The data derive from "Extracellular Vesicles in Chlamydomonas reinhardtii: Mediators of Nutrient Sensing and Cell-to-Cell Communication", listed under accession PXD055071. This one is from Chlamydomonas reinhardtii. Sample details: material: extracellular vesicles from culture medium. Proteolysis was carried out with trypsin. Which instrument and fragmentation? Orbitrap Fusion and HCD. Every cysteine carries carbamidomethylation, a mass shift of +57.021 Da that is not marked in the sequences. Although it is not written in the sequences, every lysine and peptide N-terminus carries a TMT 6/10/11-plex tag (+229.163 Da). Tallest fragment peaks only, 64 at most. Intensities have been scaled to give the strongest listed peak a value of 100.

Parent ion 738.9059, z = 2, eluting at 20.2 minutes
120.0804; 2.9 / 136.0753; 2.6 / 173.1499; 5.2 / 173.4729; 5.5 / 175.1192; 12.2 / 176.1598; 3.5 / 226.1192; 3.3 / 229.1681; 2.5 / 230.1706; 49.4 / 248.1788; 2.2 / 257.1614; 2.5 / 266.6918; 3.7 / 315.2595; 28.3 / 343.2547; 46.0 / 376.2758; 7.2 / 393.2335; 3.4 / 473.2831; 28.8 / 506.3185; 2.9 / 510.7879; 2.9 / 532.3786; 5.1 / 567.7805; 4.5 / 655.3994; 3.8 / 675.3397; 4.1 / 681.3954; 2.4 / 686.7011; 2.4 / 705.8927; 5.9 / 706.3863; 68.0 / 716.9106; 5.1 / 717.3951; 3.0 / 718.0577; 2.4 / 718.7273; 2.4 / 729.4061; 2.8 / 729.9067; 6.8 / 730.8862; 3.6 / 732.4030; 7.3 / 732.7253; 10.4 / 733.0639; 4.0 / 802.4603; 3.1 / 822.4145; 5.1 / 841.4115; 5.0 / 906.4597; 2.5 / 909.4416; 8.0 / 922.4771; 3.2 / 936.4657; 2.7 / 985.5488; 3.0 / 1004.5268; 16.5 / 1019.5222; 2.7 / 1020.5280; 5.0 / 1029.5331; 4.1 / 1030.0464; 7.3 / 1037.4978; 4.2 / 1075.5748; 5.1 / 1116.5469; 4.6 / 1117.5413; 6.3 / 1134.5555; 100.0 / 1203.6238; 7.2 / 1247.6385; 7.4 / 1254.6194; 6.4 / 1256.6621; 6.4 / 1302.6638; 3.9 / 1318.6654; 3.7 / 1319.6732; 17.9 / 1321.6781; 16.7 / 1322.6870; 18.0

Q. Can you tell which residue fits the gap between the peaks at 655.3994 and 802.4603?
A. The two peaks differ by 147.0609; this matches phenylalanine (F), residue mass 147.0684.

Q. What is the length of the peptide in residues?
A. 11 residues in total.

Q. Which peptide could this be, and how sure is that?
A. LPQSFSDAQVR
Match probability: 99%

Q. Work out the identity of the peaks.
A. 175.12 (y(1)), 473.28 (y(4)), 675.34 (y(6)), 822.41 (y(7)), 909.44 (y(8)), 1037.50 (y(9)), 1134.56 (y(10)), 567.78 (y(10)++), 343.25 (b(1)), 655.40 (b(4)), 802.46 (b(5)), 1004.53 (b(7)), 1203.62 (b(9)), 257.16 (y(2)-NH3), 1116.55 (y(10)-H2O), 315.26 (a(1)), 729.91 (precursor-H2O++), 226.12 (int PQ), 120.08 (imm. F), 230.17 (whole tag), 1117.54 (y(10)-H2O isotope)

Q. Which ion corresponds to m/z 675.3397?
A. For m/z 675.3397, the assignment is y(6): the last 6 residues (SDAQVR), charge 1+.